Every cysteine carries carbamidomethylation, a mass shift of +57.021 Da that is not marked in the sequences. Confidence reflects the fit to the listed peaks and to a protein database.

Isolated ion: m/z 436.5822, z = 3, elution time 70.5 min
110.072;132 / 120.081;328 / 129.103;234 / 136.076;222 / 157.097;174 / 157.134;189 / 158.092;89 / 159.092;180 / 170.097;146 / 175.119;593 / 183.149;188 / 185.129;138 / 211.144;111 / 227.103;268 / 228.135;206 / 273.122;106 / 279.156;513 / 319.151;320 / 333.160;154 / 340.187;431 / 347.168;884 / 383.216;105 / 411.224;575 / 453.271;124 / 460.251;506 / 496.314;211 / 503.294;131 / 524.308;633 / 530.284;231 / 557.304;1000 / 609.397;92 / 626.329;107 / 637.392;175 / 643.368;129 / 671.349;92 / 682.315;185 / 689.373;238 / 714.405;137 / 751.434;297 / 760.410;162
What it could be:
- IPELAINPLGDR, 0.98
Modifications: none
Calculated mass: 1306.7245 Da
Mass error: +0.2 ppm
Cleavages seen: 9 of 11
Species: Homo sapiens
Order taken from the database: I1-P2, G10-D11
Annotated peaks: 157.134 int(LA-CO) | 158.092 y1-NH3 | 175.119 y1 | 183.149 a2 | 185.129 int(LA) | 211.144 b2 | 227.103 int(PE) | 228.135 int(IN) | 273.122 y2-NH3 | 279.156 y5++ | 340.187 b3 | 347.168 y3 | 411.224 int(PELA) | 453.271 b4 | 460.251 y4 | 496.314 a5 | 524.308 b5 | 557.304 y5 | 609.397 a6 | 637.392 b6 | 671.349 y6 | 751.434 b7

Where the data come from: Sample species: Homo sapiens. The peptides come from proteins digested with trypsin. Fragmentation was done with HCD.